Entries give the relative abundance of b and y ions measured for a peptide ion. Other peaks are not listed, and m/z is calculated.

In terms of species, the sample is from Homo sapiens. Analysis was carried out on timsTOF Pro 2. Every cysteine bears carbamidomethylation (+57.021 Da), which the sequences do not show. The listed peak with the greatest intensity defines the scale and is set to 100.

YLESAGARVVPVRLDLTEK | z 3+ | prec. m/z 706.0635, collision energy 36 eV
(276.155 17) y2,
(277.155 18) b2,
(474.251 35) b9^2+,
(490.287 15) y4,
(493.229 25) b4,
(699.896 26) b13^2+,
(718.398 18) y6,
(748.451 10) y13^2+,
(776.962 22) y14^2+,
(812.481 17) y15^2+,
(813.952 26) b15^2+,
(848.426 28) b8,
(855.997 41) y16^2+,
(870.494 26) b16^2+,
(920.518 100) y17^2+,
(921.018 69) b17^2+,
(947.495 3) b9,
(977.060 38) y18^2+,
(985.539 26) b18^2+,
(1046.563 21) b10,
(1070.620 19) y9,
(1169.689 15) y10

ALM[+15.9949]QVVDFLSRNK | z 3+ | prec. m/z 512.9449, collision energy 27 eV
(309.190 28) y5^2+,
(332.164 18) b3,
(382.724 47) y6^2+,
(460.222 46) b4,
(489.772 66) y8^2+,
(504.289 73) y4,
(539.306 51) y9^2+,
(559.291 33) b5,
(603.336 42) y10^2+,
(617.373 54) y5,
(658.359 26) b6,
(676.853 100) y11^2+,
(764.441 33) y6,
(879.468 17) y7,
(920.455 17) b8,
(978.537 39) y8,
(1077.605 26) y9,
(1390.715 4) b12

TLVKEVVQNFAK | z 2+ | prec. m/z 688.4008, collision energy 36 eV
(215.139 19) b2,
(218.150 14) y2,
(314.207 28) b3,
(365.218 30) y3,
(442.302 18) b4,
(479.261 26) y4,
(571.345 49) b5,
(607.320 64) y5,
(670.413 21) b6,
(706.388 62) y6,
(769.482 30) b7,
(805.457 77) y7,
(897.540 24) b8,
(934.499 100) y8,
(1011.583 10) b9,
(1062.594 85) y9,
(1158.652 12) b10,
(1161.663 38) y10,
(1229.689 2) b11

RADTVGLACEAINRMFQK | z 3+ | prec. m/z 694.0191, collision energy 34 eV
(343.172 45) b3,
(412.216 68) y6^2+,
(472.735 58) b9^2+,
(543.289 35) b5,
(572.774 36) b11^2+,
(600.310 44) b6,
(648.813 100) y10^2+,
(709.381 26) y5,
(713.394 48) b7,
(764.388 57) b14^2+,
(784.431 47) b8,
(823.424 13) y6,
(829.909 45) b15^2+,
(903.443 57) b16^2+,
(936.508 18) y7,
(967.472 62) b17^2+,
(1007.545 25) y8,
(1136.588 13) y9,
(1144.542 31) b11,
(1257.626 26) b12

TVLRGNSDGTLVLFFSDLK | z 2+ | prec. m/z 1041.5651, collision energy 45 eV
(375.224 100) y3,
(462.256 42) y4,
(609.324 88) y5,
(641.373 66) b6,
(843.432 71) b8,
(869.477 48) y7,
(900.453 68) b9,
(1213.654 62) b12,
(1239.698 58) y11,
(1326.738 55) b13,
(1612.822 61) y15

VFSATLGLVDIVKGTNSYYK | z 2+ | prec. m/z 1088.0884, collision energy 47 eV
(506.261 64) b5,
(560.271 85) y4,
(619.345 100) b6,
(775.362 81) y6,
(789.451 9) b8,
(832.384 51) y7,
(888.519 78) b9,
(960.479 62) y8,
(1003.546 73) b10,
(1059.547 47) y9,
(1172.631 44) y10,
(1287.658 53) y11,
(1386.726 60) y12,
(1400.815 40) b14,
(1501.862 75) b15,
(1556.832 46) y14

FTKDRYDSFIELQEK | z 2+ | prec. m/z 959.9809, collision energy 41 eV
(404.214 93) y3,
(492.245 67) b4,
(646.341 58) y5,
(926.437 67) b7,
(993.525 100) y8,
(1013.469 63) b8,
(1108.552 66) y9

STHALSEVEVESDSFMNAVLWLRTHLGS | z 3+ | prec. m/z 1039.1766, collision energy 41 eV
(326.146 52) b3,
(397.183 78) b4,
(510.267 35) b5,
(541.809 81) y9^2+,
(591.343 7) y10^2+,
(591.786 64) b11^2+,
(597.299 92) b6,
(670.363 100) y6,
(726.342 67) b7,
(749.403 7) y13^2+,
(783.447 63) y7,
(825.410 77) b8,
(954.453 48) b9,
(967.925 72) b18^2+,
(969.526 46) y8,
(1017.460 69) b19^2+,
(1053.521 69) b10,
(1074.002 75) b20^2+,
(1081.539 67) y19^2+,
(1082.611 64) y9,
(1146.060 90) y20^2+,
(1182.564 60) b11,
(1195.594 68) y21^2+,
(1252.716 37) y11,
(1303.631 63) y23^2+,
(1360.173 34) y24^2+,
(1384.623 38) b13,
(1395.692 48) y25^2+,
(1464.221 80) y26^2+